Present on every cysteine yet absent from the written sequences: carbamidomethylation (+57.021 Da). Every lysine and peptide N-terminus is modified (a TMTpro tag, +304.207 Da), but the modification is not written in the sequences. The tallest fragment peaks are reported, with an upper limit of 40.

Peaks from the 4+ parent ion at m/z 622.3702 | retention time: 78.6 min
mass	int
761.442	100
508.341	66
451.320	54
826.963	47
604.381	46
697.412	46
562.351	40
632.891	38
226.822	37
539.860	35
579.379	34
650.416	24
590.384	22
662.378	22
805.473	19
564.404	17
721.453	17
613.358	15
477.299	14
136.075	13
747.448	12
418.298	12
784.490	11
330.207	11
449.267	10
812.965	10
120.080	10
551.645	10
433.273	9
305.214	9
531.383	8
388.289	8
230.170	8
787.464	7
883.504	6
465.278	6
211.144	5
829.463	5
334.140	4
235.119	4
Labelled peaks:
451.320: y_1
508.341: y_2
579.379: y_3
650.416: y_4
721.453: y_5
418.298: b_1
531.383: b_2
539.860: b_4²⁺
604.381: b_5²⁺
632.891: b_6²⁺
697.412: b_7²⁺
761.442: b_8²⁺
826.963: b_9²⁺
883.504: b_10²⁺
562.351: y_3-NH3
305.214: tag ion
Likeliest peptide: ILDKEGEQMLAAAGK, highly likely
Mods: only the fixed ones; Chemical formula: C91[13C]21H191N21[15N]6O32S; Monoisotopic mass: 2485.4396 Da; Share of listed intensity explained: 67%; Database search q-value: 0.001; Observed mass: 2485.452 Da

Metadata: The peptides come from proteins digested with trypsin. The instrument used was Orbitrap Fusion Lumos.